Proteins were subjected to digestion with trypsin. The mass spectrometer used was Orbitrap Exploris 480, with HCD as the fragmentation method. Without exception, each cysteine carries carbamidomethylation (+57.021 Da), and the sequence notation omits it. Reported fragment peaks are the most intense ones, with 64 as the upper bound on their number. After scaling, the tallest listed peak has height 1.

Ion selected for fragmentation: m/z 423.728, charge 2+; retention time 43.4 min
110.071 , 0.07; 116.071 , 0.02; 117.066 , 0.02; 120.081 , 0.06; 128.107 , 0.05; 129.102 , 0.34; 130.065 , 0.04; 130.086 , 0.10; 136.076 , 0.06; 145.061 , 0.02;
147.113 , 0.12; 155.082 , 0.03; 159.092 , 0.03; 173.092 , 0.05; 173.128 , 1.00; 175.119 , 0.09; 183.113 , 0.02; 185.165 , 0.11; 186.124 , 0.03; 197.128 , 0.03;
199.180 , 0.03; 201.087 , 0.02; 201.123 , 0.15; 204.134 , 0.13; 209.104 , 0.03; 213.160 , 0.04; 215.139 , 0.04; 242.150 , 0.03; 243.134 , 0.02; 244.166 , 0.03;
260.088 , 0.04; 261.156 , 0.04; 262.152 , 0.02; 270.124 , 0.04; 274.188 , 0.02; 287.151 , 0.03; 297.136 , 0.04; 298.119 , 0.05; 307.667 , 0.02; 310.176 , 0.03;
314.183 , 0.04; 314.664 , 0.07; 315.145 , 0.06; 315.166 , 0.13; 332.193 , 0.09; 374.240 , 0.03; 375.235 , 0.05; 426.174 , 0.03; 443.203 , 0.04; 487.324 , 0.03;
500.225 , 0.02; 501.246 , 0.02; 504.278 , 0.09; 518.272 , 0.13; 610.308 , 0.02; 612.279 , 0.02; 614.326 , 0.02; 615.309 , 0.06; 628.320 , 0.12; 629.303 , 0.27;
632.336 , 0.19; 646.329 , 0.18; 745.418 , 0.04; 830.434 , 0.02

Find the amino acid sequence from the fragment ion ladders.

Neutral precursor mass: 845.441 Da, from m/z 423.728 at charge 2+.

y ions, from the C-terminus, starting at water plus a proton (19.018):
y1 147.113: +128.095 = K
y2 204.134: +57.021 = G
y3 332.193: +128.059 = Q
y4 518.272: +186.079 = W
y5 646.329: +128.057 = Q
Whole peptide (MH+) minus the last y ion: 200.12 = possibly L/I + S, or T + V (order not shown)

Reading, N- to C-terminus: {200.12}QWQGK (unresolved stretches are given as masses).

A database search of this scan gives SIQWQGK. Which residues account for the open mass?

200.12 Da is SI, whose residues add up to 200.116.
Peptide mass: 845.440 Da (calculated).

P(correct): 0.99
Peak labels:
129.10  y1-H2O
130.09  y1-NH3
147.11  y1
159.09  immonium W
173.13  a2
183.11  b2-H2O
186.12  y2-H2O
201.12  b2
204.13  y2
242.15  internal IQ
287.15  internal QW-CO
314.18  y3-H2O
315.15  internal QW
315.17  y3-NH3
332.19  y3
443.20  internal QWQ
500.23  internal QWQG
501.25  y4-NH3
518.27  y4
629.30  y5-NH3
646.33  y5